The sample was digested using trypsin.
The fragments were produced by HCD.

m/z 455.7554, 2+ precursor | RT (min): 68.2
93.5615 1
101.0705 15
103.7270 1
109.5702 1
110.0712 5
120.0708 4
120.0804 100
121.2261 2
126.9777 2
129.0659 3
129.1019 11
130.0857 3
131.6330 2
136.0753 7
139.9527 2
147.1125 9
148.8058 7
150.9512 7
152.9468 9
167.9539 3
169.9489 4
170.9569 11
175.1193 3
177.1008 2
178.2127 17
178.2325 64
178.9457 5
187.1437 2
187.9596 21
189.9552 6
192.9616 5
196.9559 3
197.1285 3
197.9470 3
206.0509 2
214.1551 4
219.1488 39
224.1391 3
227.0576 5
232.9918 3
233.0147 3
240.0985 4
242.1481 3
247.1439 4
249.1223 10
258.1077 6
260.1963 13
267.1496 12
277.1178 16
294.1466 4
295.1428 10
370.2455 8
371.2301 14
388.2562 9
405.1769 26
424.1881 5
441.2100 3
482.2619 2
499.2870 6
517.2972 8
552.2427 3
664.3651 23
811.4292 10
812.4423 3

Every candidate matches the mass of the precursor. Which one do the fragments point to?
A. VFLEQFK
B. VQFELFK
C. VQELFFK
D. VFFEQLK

VFFEQLK, listed as D.

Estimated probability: 0.99
Peak annotations: 101.0705: Q immonium, 120.0804: F immonium, 129.1019: y1-H2O, 130.0857: y1-NH3, 147.1125: y1, 219.1488: a2, 247.1439: b2, 260.1963: y2, 370.2455: y3-H2O, 371.2301: y3-NH3, 388.2562: y3, 405.1769: FEQ internal, 424.1881: FFE internal, 499.2870: y4-H2O, 517.2972: y4, 552.2427: FFEQ internal, 664.3651: y5, 811.4292: y6